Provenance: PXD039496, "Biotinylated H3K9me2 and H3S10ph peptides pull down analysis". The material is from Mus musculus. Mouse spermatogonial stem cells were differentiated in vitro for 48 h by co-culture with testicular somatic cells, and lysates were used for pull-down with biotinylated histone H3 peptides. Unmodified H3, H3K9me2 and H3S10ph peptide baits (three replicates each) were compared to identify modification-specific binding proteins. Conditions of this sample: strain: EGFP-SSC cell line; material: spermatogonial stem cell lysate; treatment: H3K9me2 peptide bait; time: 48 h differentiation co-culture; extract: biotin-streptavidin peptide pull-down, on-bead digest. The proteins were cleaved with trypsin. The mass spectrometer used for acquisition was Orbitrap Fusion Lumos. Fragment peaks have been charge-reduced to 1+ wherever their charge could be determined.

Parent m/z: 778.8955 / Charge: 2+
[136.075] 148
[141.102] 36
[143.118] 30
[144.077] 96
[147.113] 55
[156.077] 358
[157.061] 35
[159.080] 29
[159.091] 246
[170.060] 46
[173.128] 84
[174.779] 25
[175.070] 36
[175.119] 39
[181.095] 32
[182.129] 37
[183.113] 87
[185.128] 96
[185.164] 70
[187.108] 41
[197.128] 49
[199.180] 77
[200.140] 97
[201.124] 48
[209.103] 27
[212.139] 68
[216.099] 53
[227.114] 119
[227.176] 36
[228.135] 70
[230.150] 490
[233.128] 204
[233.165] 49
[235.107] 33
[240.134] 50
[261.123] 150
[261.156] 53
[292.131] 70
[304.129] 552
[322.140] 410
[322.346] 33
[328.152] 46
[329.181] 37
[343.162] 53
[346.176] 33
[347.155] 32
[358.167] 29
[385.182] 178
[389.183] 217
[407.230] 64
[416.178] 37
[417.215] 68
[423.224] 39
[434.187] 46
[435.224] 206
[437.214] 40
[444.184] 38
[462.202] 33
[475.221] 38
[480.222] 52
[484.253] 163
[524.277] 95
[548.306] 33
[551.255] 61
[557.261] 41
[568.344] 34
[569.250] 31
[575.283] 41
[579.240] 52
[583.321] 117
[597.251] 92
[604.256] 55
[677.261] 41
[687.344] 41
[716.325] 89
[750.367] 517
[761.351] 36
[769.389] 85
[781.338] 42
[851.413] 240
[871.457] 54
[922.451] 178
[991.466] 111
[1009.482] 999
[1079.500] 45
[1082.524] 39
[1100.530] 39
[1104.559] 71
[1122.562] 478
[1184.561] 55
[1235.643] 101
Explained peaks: 147.113 (y1), 157.061 (b2-H2O), 173.128 (int IS-CO), 175.070 (b2), 183.113 (int IS-H2O), 199.180 (int LI-CO), 201.124 (int IS), 227.176 (int LI), 235.107 (int SF), 304.129 (b3-H2O), 322.140 (b3), 328.152 (int TPE), 407.230 (a4), 417.215 (b4-H2O), 423.224 (y3), 435.224 (b4), 475.221 (int PETF), 524.277 (y4), 548.306 (b5), 604.256 (int PETFE), 750.367 (y6), 851.413 (y7), 922.451 (y8), 991.466 (y9-H2O), 1009.482 (y9), 1104.559 (y10-H2O), 1122.562 (y10), 1235.643 (y11)
First choice: SSFLISATPETFEK
Match probability: 99%
Mods: none
Monoisotopic mass: 1555.7770 Da
Matched intensity: 49%
Cleavages seen: 10 of 13
From protein: NACHT, LRR and PYD domains-containing protein 4C (Nlrp4c, Q3TKR3)
Taxon: Mus musculus
Observed mass: 1555.776 Da